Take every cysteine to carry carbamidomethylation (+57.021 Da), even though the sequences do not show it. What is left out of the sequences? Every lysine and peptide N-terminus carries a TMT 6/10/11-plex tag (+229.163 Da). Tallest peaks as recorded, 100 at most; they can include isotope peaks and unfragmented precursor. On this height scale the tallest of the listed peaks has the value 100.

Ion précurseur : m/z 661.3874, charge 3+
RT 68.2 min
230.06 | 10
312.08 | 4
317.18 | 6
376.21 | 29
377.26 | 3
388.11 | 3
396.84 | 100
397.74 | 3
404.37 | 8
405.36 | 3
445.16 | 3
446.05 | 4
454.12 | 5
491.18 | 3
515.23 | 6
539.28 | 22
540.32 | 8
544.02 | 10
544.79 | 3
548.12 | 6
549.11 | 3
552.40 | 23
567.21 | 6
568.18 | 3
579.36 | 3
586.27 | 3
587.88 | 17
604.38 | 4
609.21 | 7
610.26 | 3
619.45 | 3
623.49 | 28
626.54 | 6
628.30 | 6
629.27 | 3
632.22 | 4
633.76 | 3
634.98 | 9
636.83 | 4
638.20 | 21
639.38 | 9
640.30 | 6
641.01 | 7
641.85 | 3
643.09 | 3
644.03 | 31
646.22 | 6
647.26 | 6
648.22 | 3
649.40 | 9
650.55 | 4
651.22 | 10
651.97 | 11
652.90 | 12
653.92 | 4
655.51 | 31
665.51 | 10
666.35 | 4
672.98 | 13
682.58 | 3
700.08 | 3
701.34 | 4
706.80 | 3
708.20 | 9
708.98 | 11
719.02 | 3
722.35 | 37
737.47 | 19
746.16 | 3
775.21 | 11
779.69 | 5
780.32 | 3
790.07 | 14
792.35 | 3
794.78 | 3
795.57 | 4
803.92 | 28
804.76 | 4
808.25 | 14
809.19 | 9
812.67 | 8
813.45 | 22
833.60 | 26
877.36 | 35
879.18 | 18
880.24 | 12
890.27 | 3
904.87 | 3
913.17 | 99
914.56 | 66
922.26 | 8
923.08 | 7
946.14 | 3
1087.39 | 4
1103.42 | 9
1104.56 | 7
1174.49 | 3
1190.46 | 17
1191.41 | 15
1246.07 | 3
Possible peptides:
1. SSYAVAAPVDFLRK	secure
Modified residues: only the fixed ones
Formula: C86[13C]8H150N20[15N]2O24
Mass error: +0.1 ppm
Explained intensity: 46%
Backbone bonds with an ion: 9 of 13
From protein: Membrane-associated phosphatidylinositol transfer protein 1 (Pitpnm1, O35954)
Residues: 1189-1202
Taxon: Mus musculus
Neutral mass: 1981.140 Da
Order taken from the database: P8-D10, F11-R13
Assignments: 396.84 -> y4^2+, 655.51 -> prec-18^3+, 376.21 -> y1, 803.92 -> b13^2+, 623.49 -> y9^2+, 833.60 -> y13^2+, 552.40 -> y7^2+, 539.28 -> a3, 638.20 -> b4, 737.47 -> b5, 879.18 -> b7, 587.88 -> y8^2+, 1190.46 -> b10, 1191.41 -> b10 13C, 790.07 -> y12^2+, 808.25 -> b6, 672.98 -> y10^2+, 880.24 -> b7 13C, 639.38 -> b4 13C, 708.20 -> y11^2+, 809.19 -> b6 13C, 1103.42 -> y7, 1104.56 -> y7 13C, 567.21 -> b3, 515.23 -> y2-17, 317.18 -> b1, 377.26 -> y1 13C, 568.18 -> b3 13C, 1174.49 -> y8, 792.35 -> y4

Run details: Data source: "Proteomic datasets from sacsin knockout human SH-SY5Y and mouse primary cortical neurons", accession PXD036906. Organism: Mus musculus. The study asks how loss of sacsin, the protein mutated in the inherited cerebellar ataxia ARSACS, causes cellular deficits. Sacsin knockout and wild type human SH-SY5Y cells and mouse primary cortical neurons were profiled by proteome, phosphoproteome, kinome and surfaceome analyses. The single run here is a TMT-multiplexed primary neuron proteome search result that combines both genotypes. Protease used: trypsin. Which fragmentation method? CID. Fragment m/z values are accurate only to about 0.5.